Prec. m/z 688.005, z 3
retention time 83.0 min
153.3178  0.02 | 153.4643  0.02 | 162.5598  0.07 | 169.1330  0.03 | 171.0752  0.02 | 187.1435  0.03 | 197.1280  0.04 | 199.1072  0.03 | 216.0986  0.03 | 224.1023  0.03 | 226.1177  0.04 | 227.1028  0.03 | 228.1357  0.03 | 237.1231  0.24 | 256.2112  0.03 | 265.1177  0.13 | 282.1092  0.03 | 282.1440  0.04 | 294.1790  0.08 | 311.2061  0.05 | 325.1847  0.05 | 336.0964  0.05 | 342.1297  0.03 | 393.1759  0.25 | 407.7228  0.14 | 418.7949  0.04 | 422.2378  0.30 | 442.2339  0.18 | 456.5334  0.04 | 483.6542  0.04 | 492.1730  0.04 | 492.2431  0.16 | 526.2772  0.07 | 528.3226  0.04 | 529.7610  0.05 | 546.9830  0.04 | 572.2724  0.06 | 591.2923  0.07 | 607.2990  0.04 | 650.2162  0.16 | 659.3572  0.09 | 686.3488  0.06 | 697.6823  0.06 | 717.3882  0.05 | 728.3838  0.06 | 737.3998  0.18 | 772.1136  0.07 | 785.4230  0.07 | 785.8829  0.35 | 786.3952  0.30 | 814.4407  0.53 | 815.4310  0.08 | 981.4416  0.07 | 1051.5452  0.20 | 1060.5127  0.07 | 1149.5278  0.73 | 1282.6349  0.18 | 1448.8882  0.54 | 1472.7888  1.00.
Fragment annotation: 717.3882 y7, 814.4407 y8 +P, 407.7228 y8(2+), 981.4416 y9 +S[+79.9663], 1149.5278 y11 +PA, 785.8829 y15(2+), 265.1177 b2 +TY, 393.1759 b3 +Q, 492.2431 b4 +V, 686.3488 b6 +PP, 785.4230 b7 +V, 442.2339 y9-H3PO4(2+), 1051.5452 y11-H3PO4, 526.2772 y11-H3PO4(2+), 1472.7888 y15-H3PO4, 572.2724 b5-NH3, 237.1231 a2, 169.1330 VP-CO internal, 197.1280 VP internal, 216.0986 SQ internal, 226.1177 QP internal, 228.1357 QV internal, 294.1790 VPP internal, 325.1847 QVP internal, 336.0964 PAS[+79.9663] internal, 422.2378 QVPP internal
Leading candidate: TYQVPPVQPAS[+79.9663]PGSQNALK, 99%
PTMs: phosphorylation on S11
Chemical formula: C88H141N24O31P
Matched intensity: 65%
Backbone bonds with an ion: 9 of 18
Source protein: WD repeat-containing protein 7 isoform X1 (wdr7, A0A6P6J2X8)
Measured neutral mass: 2060.993 Da
Order not shown by the fragments: T1-Y2, P9-A10, G13-K19

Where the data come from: Derived from Carassius carassius. Brain tissue lysed, acetone-precipitated, reduced, alkylated and trypsin-digested; phosphopeptides enriched on TiO2; nano-LC C18 50 cm, 180 min gradient; Q Exactive data-dependent top-10 HCD, label-free quantitation. Sample conditions: material: brain; extract: phosphopeptides (TiO2 enrichment). Digestion: trypsin. Instrument: Q Exactive.